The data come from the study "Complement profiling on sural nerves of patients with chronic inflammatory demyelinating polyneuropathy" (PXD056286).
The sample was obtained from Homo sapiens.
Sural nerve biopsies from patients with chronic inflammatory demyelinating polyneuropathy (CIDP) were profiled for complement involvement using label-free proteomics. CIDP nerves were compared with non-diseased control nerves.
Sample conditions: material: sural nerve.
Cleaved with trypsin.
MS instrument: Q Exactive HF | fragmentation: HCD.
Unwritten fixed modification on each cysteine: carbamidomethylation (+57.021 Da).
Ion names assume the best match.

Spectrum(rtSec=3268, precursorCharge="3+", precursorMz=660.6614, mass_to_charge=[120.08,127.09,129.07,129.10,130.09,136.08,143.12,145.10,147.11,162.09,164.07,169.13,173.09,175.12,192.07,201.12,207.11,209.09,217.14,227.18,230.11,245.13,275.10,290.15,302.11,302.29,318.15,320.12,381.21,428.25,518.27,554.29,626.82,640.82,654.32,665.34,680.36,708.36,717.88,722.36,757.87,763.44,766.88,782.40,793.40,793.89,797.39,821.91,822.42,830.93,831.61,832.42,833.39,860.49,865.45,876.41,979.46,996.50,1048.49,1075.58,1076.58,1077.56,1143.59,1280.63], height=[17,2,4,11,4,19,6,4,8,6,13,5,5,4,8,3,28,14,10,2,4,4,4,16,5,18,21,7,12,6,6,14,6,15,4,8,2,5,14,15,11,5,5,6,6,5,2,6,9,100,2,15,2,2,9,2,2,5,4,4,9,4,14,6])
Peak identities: {"y1": 147.11, "y3": 381.21, "y4": 518.27, "y5": 665.34, "y7": 865.45, "y13²⁺": 717.88, "y14²⁺": 782.40, "y15²⁺": 830.93, "y15³⁺": 554.29, "b1": 192.07, "b2": 320.12, "y1-H2O": 129.10, "y1-NH3": 130.09, "y2-NH3": 201.12, "y12-H2O²⁺": 680.36, "y15-H2O²⁺": 821.91, "y15-NH3²⁺": 822.42, "b2-H2O": 302.11, "a1": 164.07, "Imm-F": 120.08, "Imm-Y": 136.08}
Possible identities:
- [+27.9949]-YQPEGGRDAISIFHYAK (0.85)
Cleavages seen: 9 of 16
Taxon: Homo sapiens
Neutral mass: 1978.962 Da